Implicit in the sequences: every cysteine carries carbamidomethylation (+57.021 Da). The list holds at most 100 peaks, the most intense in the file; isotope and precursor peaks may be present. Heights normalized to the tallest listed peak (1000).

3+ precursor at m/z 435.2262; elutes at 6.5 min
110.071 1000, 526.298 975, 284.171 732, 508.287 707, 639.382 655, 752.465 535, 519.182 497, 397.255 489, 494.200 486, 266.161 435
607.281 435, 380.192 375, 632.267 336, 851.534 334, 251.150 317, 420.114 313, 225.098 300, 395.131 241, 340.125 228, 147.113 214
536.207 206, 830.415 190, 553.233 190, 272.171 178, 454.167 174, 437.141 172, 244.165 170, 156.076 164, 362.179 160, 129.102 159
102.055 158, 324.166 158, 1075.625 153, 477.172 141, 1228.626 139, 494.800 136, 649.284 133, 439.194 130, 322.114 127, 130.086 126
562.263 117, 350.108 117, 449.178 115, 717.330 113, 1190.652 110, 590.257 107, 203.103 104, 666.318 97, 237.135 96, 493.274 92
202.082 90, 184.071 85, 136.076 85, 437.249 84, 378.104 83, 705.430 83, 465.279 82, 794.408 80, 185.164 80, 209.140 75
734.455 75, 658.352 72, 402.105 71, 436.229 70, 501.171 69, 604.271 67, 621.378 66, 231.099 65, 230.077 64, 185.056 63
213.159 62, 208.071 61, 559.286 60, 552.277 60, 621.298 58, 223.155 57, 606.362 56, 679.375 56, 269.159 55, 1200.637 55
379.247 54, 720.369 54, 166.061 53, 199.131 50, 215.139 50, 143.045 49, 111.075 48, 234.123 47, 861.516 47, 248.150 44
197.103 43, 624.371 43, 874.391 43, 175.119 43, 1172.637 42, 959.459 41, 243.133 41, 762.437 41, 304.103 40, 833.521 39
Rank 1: TTDGLAVDWVAR
Estimated probability: 85%
Chemical formula: C57H90N16O19; Precursor error: -0.0 ppm; Explained intensity: 5%; Bonds covered: 7 of 11; Measured neutral mass: 1302.657 Da; Order taken from the database: D3-G4, L5-A6, V10-A11
Fragment annotation: 175.12 is y1 | 203.10 is b2 | 266.16 is y4^2 | 465.28 is y8^2 | 559.29 is b6 | 658.35 is b7 | 959.46 is b9

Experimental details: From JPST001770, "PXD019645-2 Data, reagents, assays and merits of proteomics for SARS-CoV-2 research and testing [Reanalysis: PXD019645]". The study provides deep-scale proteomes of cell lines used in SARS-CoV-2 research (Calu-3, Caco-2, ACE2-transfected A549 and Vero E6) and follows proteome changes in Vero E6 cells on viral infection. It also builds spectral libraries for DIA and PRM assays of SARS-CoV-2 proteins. Cell line proteomes, deep-scale with peptide fractionation; LC-MS/MS on an Orbitrap Fusion Lumos; reanalysed with MaxQuant. Peptides were produced with trypsin as the protease. Spectra were acquired on Orbitrap Fusion Lumos.